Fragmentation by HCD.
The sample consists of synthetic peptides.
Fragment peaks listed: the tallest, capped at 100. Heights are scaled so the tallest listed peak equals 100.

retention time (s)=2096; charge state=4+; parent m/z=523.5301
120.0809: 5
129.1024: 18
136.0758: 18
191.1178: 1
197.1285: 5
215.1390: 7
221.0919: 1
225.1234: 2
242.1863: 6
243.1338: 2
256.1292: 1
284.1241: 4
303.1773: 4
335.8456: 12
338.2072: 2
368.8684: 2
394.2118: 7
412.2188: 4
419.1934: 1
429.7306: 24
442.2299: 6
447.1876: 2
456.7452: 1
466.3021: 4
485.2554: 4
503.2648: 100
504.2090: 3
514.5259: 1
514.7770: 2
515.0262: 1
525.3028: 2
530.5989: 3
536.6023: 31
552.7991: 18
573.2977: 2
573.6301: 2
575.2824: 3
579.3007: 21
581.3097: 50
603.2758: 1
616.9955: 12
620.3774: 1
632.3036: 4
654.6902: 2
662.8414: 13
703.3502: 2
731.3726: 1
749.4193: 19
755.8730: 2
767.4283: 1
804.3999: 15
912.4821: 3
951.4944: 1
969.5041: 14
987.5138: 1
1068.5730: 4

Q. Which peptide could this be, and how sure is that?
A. ELLKPGEYGVFAARAGEQR
Probability: 0.99

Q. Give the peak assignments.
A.
303.1773  y2
394.2118  y7++
429.7306  y8++
503.2648  y9++
335.8456  y9+++
552.7991  y10++
368.8684  y10+++
581.3097  y11++
662.8414  y12++
442.2299  y12+++
755.8730  y14++
804.3999  y15++
536.6023  y15+++
579.3007  y16+++
616.9955  y17+++
654.6902  y18+++
243.1338  b2
767.4283  b7
987.5138  b9
225.1234  b2-H2O
338.2072  b3-H2O
466.3021  b4-H2O
620.3774  b6-H2O
749.4193  b7-H2O
912.4821  b8-H2O
456.7452  b8-H2O++
969.5041  b9-H2O
485.2554  b9-H2O++
1068.5730  b10-H2O
215.1390  a2
221.0919  internal YG
242.1863  internal LK
284.1241  internal PGE
412.2188  internal KPGE
447.1876  internal PGEY
504.2090  internal PGEYG
603.2758  internal PGEYGV
120.0809  immonium F
136.0758  immonium Y

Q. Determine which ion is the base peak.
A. The ion at m/z 503.2648 is y9++, corresponding to the last 9 residues (FAARAGEQR), charge 2+.